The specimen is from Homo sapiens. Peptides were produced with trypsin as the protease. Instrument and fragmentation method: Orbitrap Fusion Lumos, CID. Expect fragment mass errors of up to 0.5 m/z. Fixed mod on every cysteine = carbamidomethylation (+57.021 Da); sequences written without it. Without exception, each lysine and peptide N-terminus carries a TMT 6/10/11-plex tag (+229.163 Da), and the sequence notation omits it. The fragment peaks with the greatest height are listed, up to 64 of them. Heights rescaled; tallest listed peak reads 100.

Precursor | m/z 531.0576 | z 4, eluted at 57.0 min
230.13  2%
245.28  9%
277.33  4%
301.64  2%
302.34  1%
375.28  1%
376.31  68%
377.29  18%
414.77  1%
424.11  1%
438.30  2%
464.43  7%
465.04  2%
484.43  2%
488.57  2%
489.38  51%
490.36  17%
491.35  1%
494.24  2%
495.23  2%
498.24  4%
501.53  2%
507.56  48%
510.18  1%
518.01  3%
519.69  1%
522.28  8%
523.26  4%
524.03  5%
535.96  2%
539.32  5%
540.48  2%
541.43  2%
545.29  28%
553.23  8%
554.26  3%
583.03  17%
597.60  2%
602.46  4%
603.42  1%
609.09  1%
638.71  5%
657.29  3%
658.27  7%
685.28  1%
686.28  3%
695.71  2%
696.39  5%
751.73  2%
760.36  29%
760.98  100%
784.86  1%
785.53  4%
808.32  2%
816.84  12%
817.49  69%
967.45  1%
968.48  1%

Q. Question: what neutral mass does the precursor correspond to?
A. Taking the proton mass 1.00728 off the m/z and then multiplying by 4 gives 2120.201 Da.

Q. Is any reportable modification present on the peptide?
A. No.

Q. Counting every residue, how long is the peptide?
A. Length: 15 residues.

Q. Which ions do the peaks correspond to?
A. 245.28: y2^2, 277.33: b3^2, 376.31: y1, 377.29: y1 iso1, 489.38: y2, 490.36: y2 iso1, 507.56: b12^3, 545.29: b8^2 or b13^3, 553.23: b3, 554.26: b3 iso1, 583.03: b14^3, 602.46: y3, 603.42: y3 iso1, 638.71: b10^2, 760.36: b12^2, 816.84: b13^2

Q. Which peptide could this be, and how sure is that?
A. AHDPSVRPSVDEILK (99%)

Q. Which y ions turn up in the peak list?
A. y1, y2 and y3.